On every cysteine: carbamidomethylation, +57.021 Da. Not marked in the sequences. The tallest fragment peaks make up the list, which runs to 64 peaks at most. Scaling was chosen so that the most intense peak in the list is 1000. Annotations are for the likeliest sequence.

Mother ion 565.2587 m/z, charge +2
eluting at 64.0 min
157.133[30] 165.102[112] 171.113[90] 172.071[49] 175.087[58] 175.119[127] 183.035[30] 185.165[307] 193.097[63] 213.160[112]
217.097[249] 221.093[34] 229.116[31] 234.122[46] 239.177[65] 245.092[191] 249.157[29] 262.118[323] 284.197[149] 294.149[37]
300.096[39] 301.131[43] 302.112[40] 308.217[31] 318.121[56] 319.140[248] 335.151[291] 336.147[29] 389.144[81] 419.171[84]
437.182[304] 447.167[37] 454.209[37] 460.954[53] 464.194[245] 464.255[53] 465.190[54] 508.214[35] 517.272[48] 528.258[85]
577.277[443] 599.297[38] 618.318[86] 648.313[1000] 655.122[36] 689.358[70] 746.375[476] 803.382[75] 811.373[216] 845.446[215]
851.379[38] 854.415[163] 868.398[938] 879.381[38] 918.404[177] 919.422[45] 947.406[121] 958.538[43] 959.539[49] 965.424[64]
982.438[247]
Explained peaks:
175.119  y(1)
335.151  y(2)
464.194  y(3)
577.277  y(4)
648.313  y(5)
811.373  y(6)
868.398  y(7)
982.438  y(8)
262.118  b(2)
319.140  b(3)
318.121  y(2)-NH3
447.167  y(3)-NH3
851.379  y(7)-NH3
965.424  y(8)-NH3
245.092  b(2)-NH3
301.131  b(3)-H2O
302.112  b(3)-NH3
234.122  a(2)
172.071  internal-NG
193.097  internal-GY-CO
221.093  internal-GY
Rank 1: FNGYAIECR
Match confidence: 99%
Formula: C49H72N14O15S | Calculated monoisotopic mass: 1128.5022 Da | Precursor error: +0.5 ppm | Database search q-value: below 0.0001 | Protein match: Pyruvate carboxylase n-terminal domain (pycB, O67483) | Protein positions: 329-337 | Measured neutral mass: 1128.503 Da | Order not fixed by the main ion series: none

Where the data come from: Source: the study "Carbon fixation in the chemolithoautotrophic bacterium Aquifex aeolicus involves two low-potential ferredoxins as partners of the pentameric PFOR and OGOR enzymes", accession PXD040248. Taxonomy: Aquifex aeolicus. Sample details: strain: VF5; material: cells; medium: SME mineral medium with H2/CO2 and thiosulfate; time: late exponential phase; extract: soluble fraction. Protein digestion was performed with trypsin. Instrument used: Q Exactive. Fragmentation used: HCD.